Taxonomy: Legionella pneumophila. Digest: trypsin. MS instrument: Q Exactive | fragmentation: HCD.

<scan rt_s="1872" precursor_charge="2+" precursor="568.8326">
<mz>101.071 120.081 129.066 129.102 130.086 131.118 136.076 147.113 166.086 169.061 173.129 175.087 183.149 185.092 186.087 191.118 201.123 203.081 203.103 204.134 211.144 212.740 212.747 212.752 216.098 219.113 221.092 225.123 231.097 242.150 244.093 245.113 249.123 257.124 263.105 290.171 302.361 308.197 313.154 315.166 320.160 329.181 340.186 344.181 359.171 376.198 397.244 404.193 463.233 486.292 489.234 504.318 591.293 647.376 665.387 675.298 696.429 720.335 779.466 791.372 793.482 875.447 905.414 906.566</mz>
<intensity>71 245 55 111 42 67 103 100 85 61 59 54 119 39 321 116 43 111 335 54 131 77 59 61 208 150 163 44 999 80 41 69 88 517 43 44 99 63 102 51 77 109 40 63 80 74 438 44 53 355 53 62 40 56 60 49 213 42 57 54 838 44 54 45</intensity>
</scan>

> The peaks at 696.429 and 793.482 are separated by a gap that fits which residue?
The gap is 97.053, which matches proline (P), residue mass 97.053.

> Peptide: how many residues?
Its length is 10 residues.

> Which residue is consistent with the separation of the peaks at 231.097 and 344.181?
The observed gap, 113.084, agrees with the residue mass of leucine or isoleucine (L/I), 113.084.

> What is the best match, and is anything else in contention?
TEIPPIPVE(me)K
Confidence: 0.90

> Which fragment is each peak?
b2	231.10
y7	793.48
y7^2	397.24
y4	486.29
a2	203.10
y6	696.43
int. IP	211.14
int. IP-CO	183.15
y1-H2O	129.10
y1	147.11
int. IPP	308.20
b3	344.18
int. PPIPV	504.32
int. PPIPVE(me)	647.38
y8	906.57
y2	290.17
y1-NH3	130.09
int. EIP	340.19

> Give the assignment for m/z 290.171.
m/z 290.171 is identified as y2, representing the last 2 residues (EK), charge 1+.

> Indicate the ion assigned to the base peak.
m/z 231.097 is labelled b2, which refers to the first 2 residues (TE), charge 1+.